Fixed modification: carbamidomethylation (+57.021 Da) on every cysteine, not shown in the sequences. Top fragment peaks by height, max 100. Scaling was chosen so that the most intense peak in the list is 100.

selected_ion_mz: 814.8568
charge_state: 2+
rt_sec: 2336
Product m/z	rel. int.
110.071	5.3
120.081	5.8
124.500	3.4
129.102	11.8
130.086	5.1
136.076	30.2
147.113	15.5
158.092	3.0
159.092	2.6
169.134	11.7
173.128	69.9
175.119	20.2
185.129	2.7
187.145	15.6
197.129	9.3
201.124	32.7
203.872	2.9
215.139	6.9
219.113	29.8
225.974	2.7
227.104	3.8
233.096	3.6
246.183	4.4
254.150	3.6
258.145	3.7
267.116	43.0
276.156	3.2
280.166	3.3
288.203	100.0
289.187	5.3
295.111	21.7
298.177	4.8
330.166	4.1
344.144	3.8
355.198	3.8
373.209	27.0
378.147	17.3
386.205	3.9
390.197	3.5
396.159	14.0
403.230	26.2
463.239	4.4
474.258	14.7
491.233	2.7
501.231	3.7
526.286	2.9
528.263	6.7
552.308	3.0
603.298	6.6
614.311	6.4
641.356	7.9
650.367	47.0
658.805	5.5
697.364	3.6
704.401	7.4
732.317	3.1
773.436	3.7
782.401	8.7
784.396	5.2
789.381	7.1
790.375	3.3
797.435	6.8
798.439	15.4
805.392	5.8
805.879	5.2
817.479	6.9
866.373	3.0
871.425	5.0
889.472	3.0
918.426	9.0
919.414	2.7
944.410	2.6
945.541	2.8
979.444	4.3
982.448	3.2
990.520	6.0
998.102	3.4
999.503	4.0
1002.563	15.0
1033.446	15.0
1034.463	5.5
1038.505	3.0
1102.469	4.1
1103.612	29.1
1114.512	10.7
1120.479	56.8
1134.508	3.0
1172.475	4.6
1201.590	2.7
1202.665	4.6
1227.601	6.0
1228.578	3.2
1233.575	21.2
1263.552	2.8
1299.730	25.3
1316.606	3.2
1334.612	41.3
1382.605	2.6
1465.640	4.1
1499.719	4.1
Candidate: YMTISDEWETPEK
How sure: probable
Share of listed intensity explained: 35%; Protein match: Eukaryotic translation initiation factor 3 subunit B (EIF3B, A0A8D3CIM3); Residues: 194-206
Identified fragments: y9+ (1120.479) | a2+ (267.116) | y11+ (1334.612) | imm Y (136.076) | y3+ (373.209) | b2+ (295.111) | y10+ (1233.575) | b3-H2O+ (378.147) | y1+ (147.113) | y8+ (1033.446) | y4+ (474.258) | b3+ (396.159) | y1-H2O+ (129.102) | y7+ (918.426) | y6+ (789.381) | y5+ (603.298) | y11-H2O++ (658.805) | y1-NH3+ (130.086) | y9-H2O+ (1102.469) | y12+ (1465.640) | y3-H2O+ (355.198) | y2-H2O+ (258.145) | y11-H2O+ (1316.606) | y2+ (276.156) | b4-H2O+ (491.233) | imm W (159.092)

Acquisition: The material is from Scophthalmus maximus. Recorded for this sample: material: liver lipid droplets; time: 48 hours post-injection; treatment: PBS injection (control). Protein digestion was performed with trypsin. Fragmentation was carried out by HCD, with Q Exactive HF as the instrument.